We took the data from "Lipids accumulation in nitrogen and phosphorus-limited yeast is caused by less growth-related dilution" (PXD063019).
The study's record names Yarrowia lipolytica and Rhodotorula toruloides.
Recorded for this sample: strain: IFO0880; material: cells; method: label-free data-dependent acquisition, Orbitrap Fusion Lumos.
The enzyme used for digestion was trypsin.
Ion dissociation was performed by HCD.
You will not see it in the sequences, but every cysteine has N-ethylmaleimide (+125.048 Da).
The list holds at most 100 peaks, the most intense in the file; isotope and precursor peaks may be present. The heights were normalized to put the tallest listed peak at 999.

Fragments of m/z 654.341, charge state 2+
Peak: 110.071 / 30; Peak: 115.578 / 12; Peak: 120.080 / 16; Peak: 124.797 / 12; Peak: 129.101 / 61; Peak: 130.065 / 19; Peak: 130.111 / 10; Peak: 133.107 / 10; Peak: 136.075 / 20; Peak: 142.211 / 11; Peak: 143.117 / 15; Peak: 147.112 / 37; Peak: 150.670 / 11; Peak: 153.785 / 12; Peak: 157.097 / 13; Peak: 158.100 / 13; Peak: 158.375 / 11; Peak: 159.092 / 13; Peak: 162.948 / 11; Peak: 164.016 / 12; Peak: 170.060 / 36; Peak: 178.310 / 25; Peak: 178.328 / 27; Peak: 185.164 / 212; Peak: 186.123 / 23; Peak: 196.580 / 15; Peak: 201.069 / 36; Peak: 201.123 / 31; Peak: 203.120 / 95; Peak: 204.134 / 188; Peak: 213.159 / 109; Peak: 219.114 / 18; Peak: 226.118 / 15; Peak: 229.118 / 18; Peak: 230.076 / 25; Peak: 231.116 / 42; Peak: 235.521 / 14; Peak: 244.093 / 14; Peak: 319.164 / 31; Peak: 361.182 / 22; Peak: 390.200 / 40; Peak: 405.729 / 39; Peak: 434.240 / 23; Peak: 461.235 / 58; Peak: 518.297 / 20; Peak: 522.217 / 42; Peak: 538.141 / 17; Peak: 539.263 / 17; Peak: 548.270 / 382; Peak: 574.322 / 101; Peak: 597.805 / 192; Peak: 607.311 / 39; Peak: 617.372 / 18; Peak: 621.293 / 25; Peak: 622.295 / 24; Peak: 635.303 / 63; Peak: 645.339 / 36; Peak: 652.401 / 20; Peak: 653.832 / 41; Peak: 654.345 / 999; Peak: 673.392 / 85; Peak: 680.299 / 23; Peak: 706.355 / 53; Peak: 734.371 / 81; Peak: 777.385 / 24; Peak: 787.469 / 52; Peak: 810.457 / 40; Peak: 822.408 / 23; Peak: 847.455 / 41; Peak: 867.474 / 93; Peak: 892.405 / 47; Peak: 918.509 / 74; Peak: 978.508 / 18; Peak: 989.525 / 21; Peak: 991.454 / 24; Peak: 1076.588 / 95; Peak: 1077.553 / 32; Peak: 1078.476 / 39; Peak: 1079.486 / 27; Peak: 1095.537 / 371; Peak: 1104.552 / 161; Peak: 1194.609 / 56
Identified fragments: y1+ at 147.112, y2+ at 204.134, y3+ at 319.164, y4+ at 390.200, y5+ at 461.235, y6+ at 574.322, y7+ at 673.392, y8+ at 810.457, y8++ at 405.729, y9+ at 867.474, y9++ at 434.240, y10+ at 1095.537, y10++ at 548.270, y11+ at 1194.609, y11++ at 597.805, b2+ at 213.159, b5+ at 635.303, b6+ at 734.371, b7+ at 847.455, b8+ at 918.509, b9+ at 989.525, b10+ at 1104.552, y10-H2O++ at 539.263, a2+ at 185.164, p-H2O++ at 645.339, p++ at 654.345, ADG internal at 244.093, VCGH internal at 522.217, imm H at 110.071
Candidate: IVCGHVLAADGK 0.99
Formula: C57H94N16O17S | Explained intensity: 72% | Bonds covered: 11 of 11 | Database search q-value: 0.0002